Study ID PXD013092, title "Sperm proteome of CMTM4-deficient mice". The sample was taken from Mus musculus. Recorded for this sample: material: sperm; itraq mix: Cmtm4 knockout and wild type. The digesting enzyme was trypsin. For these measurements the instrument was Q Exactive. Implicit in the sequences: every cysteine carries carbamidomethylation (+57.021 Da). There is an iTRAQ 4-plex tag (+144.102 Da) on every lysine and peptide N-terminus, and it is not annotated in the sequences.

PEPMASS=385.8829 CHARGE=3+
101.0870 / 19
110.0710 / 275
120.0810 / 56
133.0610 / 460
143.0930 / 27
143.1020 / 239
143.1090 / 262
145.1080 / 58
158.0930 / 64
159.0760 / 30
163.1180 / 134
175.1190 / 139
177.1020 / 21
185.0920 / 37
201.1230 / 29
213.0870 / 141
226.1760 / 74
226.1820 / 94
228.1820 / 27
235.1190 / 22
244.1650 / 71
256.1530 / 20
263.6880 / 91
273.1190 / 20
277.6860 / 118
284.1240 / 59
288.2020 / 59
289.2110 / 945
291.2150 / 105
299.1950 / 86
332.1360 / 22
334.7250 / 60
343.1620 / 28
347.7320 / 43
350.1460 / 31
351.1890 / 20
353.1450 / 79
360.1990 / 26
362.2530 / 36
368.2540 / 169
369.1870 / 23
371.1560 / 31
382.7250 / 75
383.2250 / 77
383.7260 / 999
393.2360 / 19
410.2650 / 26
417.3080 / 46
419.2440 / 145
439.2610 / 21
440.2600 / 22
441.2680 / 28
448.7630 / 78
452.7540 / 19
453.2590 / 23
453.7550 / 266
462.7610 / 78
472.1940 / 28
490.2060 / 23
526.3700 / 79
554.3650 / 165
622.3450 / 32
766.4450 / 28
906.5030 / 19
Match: KHPDASVN (prob. 0.98)
PTMs: only the fixed ones | Intensity explained: 46% | Cleavages seen: 6 of 7 | Order taken from the database: P3-D4
Interpreted peaks: y1 133.0610, b1 417.3080, b2 554.3650, b2^2+ 277.6860, b4 766.4450, b4^2+ 383.7260, b5^2+ 419.2440, b6^2+ 462.7610, b6-H2O 906.5030, b6-H2O^2+ 453.7550, a2 526.3700, int(AS) 159.0760, int(PD-CO) 185.0920, int(PD) 213.0870, int(HP) 235.1190, int(PDA) 284.1240, int(HPD) 350.1460, int(PDAS) 371.1560, imm. H 110.0710, tag ion 145.1080